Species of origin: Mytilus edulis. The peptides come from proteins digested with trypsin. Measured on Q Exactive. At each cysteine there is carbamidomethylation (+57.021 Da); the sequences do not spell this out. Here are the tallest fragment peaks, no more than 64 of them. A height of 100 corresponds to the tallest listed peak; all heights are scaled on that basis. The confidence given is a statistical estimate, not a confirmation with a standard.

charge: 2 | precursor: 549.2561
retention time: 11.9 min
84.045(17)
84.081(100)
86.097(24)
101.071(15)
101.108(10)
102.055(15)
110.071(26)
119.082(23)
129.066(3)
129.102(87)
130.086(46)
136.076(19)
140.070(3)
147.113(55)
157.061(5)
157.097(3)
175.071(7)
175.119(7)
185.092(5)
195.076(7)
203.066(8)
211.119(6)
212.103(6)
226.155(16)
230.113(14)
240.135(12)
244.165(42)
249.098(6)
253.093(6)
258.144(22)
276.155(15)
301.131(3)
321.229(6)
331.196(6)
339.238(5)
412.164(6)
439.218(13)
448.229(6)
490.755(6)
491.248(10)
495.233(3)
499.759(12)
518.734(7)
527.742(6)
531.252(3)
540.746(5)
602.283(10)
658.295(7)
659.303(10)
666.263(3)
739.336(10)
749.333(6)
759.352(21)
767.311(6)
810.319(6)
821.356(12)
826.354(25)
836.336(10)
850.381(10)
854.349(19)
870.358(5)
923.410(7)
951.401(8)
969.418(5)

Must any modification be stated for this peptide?
No, there is none to report.

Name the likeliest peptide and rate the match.
1. ARDYCTSPK: 99%

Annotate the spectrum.
- 84.081: imm K-NH3
- 101.108: imm K
- 129.102: y1-H2O
- 130.086: y1-NH3
- 136.076: imm Y
- 147.113: y1
- 211.119: b2-NH3
- 226.155: y2-H2O
- 244.165: y2
- 331.196: y3
- 540.746: precursor-NH3++
- 666.263: b5
- 767.311: b6
- 826.354: a7
- 836.336: b7-H2O
- 854.349: b7
- 870.358: y7
- 951.401: b8

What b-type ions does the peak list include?
b5, b6, b7 and b8.

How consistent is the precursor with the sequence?
+0.5 ppm, based on a calculated m/z of 549.2558.

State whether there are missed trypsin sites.
1 altogether: after R2.

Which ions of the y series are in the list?
y1, y2, y3 and y7.